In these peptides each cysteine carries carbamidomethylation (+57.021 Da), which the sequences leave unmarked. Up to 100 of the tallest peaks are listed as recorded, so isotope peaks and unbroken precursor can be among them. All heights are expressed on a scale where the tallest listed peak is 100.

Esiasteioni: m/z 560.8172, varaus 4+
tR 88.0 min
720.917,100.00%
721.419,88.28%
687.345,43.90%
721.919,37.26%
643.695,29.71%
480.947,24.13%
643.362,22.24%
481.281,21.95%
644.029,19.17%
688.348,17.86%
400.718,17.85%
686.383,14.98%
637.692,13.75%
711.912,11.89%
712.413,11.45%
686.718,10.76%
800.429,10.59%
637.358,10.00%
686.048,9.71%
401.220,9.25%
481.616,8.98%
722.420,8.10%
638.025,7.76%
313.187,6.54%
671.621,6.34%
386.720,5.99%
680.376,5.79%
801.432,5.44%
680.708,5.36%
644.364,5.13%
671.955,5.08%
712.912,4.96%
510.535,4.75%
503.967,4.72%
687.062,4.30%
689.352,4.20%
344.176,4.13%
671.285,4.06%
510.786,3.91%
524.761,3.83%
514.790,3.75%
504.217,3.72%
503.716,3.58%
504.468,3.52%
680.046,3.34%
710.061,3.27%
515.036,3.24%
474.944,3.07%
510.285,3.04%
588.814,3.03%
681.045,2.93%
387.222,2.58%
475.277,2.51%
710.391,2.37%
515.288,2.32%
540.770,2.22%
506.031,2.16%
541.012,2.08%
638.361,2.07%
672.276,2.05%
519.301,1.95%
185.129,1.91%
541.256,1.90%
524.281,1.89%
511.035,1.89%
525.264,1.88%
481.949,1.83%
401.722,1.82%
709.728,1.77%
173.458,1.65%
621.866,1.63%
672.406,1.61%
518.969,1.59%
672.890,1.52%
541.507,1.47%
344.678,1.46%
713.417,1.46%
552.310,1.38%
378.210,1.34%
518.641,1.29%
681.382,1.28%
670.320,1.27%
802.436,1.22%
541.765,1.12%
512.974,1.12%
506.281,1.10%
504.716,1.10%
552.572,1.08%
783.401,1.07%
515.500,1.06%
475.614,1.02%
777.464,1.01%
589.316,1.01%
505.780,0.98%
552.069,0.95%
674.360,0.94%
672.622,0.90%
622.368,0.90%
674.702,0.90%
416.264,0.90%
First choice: IAQPNYIPTQQDVLRTRVK
Match confidence: fairly high
Modifications: none; Formula: C99H166N30O29; Calculated mass: 2239.2437 Da; Error: -1.8 ppm; Explained intensity: 74%; Bond coverage: 7 of 18; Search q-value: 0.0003; Protein: Guanine nucleotide-binding protein G(i) subunit alpha-1 (Gnai1, B2RSH2); Protein positions: 162-180; Precursor neutral mass: 2239.240 Da; Residues the ladder does not order: P4-N5, P8-T9, Q10-K19
Explained peaks:
621.87  y10^2
720.92  y12^2 +PT
480.95  y12^3
777.46  y13^2 +I
518.64  y13^3
643.36  y16^3 +PNY
686.05  y17^3 +Q
514.79  y17^4
709.73  y18^3 +A
185.13  b2 +IA
313.19  b3 +Q
524.28  b5 +PN
687.35  b6 +Y
800.43  b7 +I
711.91  y12-H2O^2
670.32  b6-NH3
783.40  b7-NH3
481.28  y12^3 isotope
481.62  y12^3 2nd isotope
481.95  y12^3 3rd isotope
515.04  y17^4 isotope
515.29  y17^4 2nd isotope
622.37  y10^2 isotope
643.70  y16^3 isotope
644.03  y16^3 2nd isotope
644.36  y16^3 3rd isotope
686.38  y17^3 isotope
686.72  y17^3 2nd isotope
688.35  b6 isotope
689.35  b6 2nd isotope
710.06  y18^3 isotope
710.39  y18^3 2nd isotope
712.41  y12-H2O^2 isotope
712.91  y12-H2O^2 2nd isotope
713.42  y12-H2O^2 3rd isotope
721.42  y12^2 isotope
721.92  y12^2 2nd isotope
722.42  y12^2 3rd isotope
801.43  b7 isotope
802.44  b7 2nd isotope

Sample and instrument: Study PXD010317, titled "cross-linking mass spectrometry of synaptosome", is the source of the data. The sample comes from Mus musculus. The sample: run type: fraction series; strain: C57BL/6; material: hippocampus; extract: synaptosome fraction; treatment: DSSO cross-linking; fraction: SCX fraction 18. Proteins were cut into peptides with trypsin. Fragment spectra were generated by CID and measured on LTQ Orbitrap Elite.